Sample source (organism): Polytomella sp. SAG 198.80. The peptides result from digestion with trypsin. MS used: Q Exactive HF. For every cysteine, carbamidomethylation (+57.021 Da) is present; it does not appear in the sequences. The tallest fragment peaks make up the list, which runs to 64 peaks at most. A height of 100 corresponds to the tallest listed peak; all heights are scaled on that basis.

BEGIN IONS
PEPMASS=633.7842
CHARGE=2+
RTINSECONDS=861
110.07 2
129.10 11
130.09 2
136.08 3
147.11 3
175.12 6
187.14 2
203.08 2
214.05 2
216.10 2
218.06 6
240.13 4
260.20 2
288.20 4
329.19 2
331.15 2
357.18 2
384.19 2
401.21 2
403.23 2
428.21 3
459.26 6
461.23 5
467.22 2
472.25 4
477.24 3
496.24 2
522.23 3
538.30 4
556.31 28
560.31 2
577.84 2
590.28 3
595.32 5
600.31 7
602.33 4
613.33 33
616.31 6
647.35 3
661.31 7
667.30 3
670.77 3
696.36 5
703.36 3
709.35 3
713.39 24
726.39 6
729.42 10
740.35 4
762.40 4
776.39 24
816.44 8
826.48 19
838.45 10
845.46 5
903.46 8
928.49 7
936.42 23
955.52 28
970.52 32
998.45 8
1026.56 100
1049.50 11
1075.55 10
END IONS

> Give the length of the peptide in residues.
12 residues long.

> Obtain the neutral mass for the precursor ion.
1265.554 Da = 2 × (m/z − 1.00728).

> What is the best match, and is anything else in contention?
- GCLCYGPPGTGK, near certain

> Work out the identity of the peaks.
{"147.11": "y1", "459.26": "y5", "556.31": "y6", "613.33": "y7", "776.39": "y8", "936.42": "y9", "1049.50": "y10", "218.06": "b2", "331.15": "b3", "129.10": "y1-H2O", "130.09": "y1-NH3", "538.30": "y6-H2O", "595.32": "y7-H2O", "216.10": "int. GTG", "136.08": "Y immonium"}

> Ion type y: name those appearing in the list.
y1, y5, y6, y7, y8, y9 and y10.

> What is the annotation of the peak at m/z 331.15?
Peak at m/z 331.15, assigned b3: the first 3 residues (GCL), charge 1+.

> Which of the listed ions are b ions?
b2 and b3.

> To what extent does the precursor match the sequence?
Error +0.4 ppm vs. calculated m/z 633.7839.